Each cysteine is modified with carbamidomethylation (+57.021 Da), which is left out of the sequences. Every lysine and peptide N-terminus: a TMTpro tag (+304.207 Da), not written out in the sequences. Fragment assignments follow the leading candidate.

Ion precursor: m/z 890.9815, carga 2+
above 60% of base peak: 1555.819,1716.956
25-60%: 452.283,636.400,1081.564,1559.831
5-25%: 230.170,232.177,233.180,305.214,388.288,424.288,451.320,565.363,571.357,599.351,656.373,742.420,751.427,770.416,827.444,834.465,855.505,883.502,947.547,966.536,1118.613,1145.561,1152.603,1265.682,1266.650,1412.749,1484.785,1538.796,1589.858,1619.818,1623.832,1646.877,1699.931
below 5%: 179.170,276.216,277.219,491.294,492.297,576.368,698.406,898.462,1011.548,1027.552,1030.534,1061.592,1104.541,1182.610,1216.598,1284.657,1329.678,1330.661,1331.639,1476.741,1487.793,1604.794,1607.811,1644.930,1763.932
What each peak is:
* 451.320 = y1 +K
* 565.363 = y2 +N
* 636.400 = y3 +A
* 751.427 = y4 +D
* 898.462 = y5 +M[+15.9949]
* 1011.548 = y6 +L
* 1182.610 = y8 +GN
* 1329.678 = y9 +F
* 452.283 = b1 +F
* 599.351 = b2 +F
* 656.373 = b3 +G
* 770.416 = b4 +N
* 883.502 = b5 +L
* 1030.534 = b6 +M[+15.9949]
* 1145.561 = b7 +D
* 1216.598 = b8 +A
* 834.465 = y5-CH4SO
* 947.547 = y6-CH4SO
* 1061.592 = y7-CH4SO
* 1118.613 = y8-CH4SO
* 1265.682 = y9-CH4SO
* 966.536 = b6-CH4SO
* 1081.564 = b7-CH4SO
* 1152.603 = b8-CH4SO
* 1266.650 = b9-CH4SO
* 424.288 = a1
* 571.357 = a2
* 742.420 = a4
* 855.505 = a5
* 305.214 = tag ion
Suggested sequence: FFGNLM[+15.9949]DANK [high]
Chemical formula: C68[13C]14H127N15[15N]4O22S
Theoretical neutral mass: 1779.9475 Da
Precursor mass error: +0.5 ppm
Share of listed intensity explained: 48%
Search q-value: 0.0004

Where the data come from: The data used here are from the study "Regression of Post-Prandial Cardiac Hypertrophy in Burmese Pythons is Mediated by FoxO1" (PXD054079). Sample source (organism): Python bivittatus. The sample: material: heart ventricle tissue; mixed: pooled feeding timepoints (TMT multiplex). Protease used: trypsin. The spectra were recorded on Q Exactive HF-X. Note that fragments of known charge are reported as if singly charged.